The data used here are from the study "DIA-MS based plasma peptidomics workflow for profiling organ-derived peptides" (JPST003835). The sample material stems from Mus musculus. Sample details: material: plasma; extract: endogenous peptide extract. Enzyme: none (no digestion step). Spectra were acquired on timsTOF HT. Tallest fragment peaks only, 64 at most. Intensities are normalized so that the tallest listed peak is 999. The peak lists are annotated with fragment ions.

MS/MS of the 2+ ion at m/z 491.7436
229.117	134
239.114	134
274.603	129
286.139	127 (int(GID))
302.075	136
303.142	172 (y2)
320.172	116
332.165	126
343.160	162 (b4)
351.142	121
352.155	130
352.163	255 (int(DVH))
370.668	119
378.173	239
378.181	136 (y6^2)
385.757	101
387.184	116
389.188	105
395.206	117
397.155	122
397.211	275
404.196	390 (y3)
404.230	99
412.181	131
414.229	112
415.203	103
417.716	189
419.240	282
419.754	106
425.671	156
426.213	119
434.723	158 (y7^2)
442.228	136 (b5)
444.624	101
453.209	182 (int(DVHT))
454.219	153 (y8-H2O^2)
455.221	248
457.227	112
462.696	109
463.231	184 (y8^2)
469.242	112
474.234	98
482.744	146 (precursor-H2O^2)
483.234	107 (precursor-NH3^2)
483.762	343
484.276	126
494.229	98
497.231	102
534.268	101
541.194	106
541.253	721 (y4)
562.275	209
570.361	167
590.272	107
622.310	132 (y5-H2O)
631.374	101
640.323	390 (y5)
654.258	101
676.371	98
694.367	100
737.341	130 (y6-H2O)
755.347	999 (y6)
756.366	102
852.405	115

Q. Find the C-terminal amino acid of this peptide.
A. That is phenylalanine (F).

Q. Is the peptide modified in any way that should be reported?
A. No, nothing to report.

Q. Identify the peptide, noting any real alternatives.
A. GGIDVHTHF - 0.99

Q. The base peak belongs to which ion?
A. Ion y6 is the peak at m/z 755.347: the last 6 residues (DVHTHF), charge 1+.

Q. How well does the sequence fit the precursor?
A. Calc. m/z 491.7407, error +5.9 ppm.

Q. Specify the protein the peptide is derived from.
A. Dihydropyrimidinase-related protein 3 (Dpysl3, Q62188), residues 68 to 76.

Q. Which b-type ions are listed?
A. b4 and b5.